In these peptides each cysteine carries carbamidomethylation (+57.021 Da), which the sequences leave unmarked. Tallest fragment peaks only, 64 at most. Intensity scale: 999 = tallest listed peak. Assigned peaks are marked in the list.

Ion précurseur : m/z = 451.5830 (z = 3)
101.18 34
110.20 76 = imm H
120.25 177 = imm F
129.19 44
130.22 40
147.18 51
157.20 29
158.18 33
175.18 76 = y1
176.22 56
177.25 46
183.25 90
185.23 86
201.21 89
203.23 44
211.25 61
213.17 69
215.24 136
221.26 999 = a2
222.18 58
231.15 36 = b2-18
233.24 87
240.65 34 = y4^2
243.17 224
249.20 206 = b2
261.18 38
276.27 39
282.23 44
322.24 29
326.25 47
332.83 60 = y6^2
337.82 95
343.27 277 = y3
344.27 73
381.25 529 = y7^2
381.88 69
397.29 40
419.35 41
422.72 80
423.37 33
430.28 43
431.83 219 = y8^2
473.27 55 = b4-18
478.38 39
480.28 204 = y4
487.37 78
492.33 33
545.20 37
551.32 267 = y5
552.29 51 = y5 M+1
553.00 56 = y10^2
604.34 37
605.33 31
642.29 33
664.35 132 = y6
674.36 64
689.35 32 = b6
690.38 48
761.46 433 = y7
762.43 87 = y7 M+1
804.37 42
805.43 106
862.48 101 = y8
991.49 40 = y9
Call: TFLETPLAHPAR (high, 99%)
Mods: none
Calculated monoisotopic mass: 1351.7248 Da
Mass error: +1.7 ppm
Share of listed intensity explained: 62%
Measured neutral mass: 1351.727 Da
Residues the ladder does not order: T1-F2, P10-A11

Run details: The sample was taken from Salmonella phage SPN3US. Sample details: material: cells; medium: M9CA medium with glucose. Proteins were proteolysed with trypsin. Instrument for these spectra: Orbitrap Fusion Lumos. Fragment m/z values are accurate only to about 0.5.